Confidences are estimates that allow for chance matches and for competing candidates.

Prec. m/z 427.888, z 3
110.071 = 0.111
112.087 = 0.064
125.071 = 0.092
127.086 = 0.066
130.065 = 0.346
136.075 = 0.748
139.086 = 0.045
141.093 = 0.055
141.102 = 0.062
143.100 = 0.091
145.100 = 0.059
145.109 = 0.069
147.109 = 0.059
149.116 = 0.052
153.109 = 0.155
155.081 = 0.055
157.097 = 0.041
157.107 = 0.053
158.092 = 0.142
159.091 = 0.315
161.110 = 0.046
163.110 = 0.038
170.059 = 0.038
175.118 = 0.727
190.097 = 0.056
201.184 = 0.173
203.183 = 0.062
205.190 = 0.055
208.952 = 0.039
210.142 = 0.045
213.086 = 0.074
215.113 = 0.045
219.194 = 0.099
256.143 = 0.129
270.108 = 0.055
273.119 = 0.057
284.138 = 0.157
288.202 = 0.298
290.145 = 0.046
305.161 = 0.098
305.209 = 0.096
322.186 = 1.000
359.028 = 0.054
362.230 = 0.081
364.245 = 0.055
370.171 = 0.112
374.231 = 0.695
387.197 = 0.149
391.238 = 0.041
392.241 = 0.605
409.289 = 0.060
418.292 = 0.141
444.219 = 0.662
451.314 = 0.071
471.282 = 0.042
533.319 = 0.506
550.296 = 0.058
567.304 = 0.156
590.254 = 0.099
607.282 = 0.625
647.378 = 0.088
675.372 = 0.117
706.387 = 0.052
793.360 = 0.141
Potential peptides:
1) (itraq8)-SPWYGPDR - confident, 99%
Mods: an iTRAQ 8-plex tag on the N-terminus
Calculated monoisotopic mass: 1280.6456 Da
Intensity explained: 51%
Backbone bonds with an ion: 7 of 7
Precursor neutral mass: 1280.642 Da
Cleavage: one end was not made by the enzyme
Annotated peaks:
* 112.087 = Imm-R-NH3
* 127.086 = int. GP-CO
* 136.075 = Imm-Y
* 155.081 = int. GP
* 157.107 = y1-H2O
* 158.092 = y1-NH3
* 159.091 = Imm-W
* 175.118 = y1
* 213.086 = int. PD
* 256.143 = int. PW-CO
* 270.108 = int. GPD
* 273.119 = y2-NH3
* 284.138 = int. PW
* 290.145 = y2
* 305.209 = intact tag
* 364.245 = a1
* 370.171 = y3-NH3
* 387.197 = y3
* 392.241 = b1
* 444.219 = y4
* 471.282 = b2-H2O
* 590.254 = y5-NH3
* 607.282 = y5
* 647.378 = a3
* 675.372 = b3
* 793.360 = y6

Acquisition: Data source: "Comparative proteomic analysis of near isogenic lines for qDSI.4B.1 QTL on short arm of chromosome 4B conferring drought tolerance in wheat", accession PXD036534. The origin of the sample is Triticum aestivum. Sample details: strain: near-isogenic line pair qDSI.4B.1-8; material: flag leaf; time: 7 days after anthesis; fraction: 8. For digestion, trypsin was used. Which instrument? Q Exactive HF.